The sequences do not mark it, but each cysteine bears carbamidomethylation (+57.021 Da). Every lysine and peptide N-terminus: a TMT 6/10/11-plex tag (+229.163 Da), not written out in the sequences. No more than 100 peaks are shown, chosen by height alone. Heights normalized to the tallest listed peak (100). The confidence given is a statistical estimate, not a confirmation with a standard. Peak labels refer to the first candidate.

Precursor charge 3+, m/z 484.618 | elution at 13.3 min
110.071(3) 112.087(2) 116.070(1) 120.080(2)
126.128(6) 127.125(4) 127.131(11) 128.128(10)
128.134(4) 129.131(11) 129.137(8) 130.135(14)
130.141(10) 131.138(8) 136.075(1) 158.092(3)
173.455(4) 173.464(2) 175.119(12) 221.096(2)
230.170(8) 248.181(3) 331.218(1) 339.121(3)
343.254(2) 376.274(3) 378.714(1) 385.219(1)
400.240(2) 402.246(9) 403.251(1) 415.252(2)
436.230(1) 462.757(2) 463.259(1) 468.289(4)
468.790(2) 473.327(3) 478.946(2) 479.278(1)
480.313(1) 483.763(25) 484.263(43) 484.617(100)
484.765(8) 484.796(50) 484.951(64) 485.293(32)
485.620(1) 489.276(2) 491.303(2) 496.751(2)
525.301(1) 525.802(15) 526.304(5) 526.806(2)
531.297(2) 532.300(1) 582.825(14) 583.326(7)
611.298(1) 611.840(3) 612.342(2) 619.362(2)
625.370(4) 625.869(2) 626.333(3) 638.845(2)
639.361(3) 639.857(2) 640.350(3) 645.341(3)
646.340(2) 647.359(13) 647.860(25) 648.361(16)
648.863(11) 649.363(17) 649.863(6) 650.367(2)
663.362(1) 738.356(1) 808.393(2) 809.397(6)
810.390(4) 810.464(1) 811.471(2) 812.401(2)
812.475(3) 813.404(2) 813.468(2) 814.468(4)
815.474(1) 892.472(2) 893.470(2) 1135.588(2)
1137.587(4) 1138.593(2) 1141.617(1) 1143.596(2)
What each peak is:
175.119,y1 +R
402.246,y3 +NI
415.252,b2 +GQ
468.289,b4++ +YK
525.802,b5++ +D
582.825,b6++ +N
639.361,b7++ +I
158.092,y1-NH3
385.219,y3-NH3
478.946,p-NH3+++
484.617,p+++
112.087,imm(R-NH3)
136.075,imm(Y)
230.170,cleaved tag
126.128,reporter
127.125,reporter
127.131,reporter
128.128,reporter
128.134,reporter
129.131,reporter
129.137,reporter
130.135,reporter
130.141,reporter
131.138,reporter
403.251,y3 13C
468.790,b4++ 13C
479.278,p-NH3+++ 13C
484.951,p+++ 13C
526.304,b5++ 13C
526.806,b5++ 13C2
583.326,b6++ 13C
639.857,b7++ 13C
Proposed sequence: GQYKDNIR [99%]
Elemental formula: C58[13C]8H108N16[15N]2O18
Calculated mass: 1450.8298 Da
Intensity explained: 48%
Cleavages seen: 5 of 7
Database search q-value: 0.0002
Organism: Homo sapiens

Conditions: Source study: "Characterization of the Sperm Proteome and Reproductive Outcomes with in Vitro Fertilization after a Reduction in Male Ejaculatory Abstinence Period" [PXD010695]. The sample originates from Homo sapiens. Conditions of this sample: material: sperm from semen; clinical group: normal. Digestion was done with trypsin. Precursors were fragmented using HCD; instrument: Orbitrap Fusion.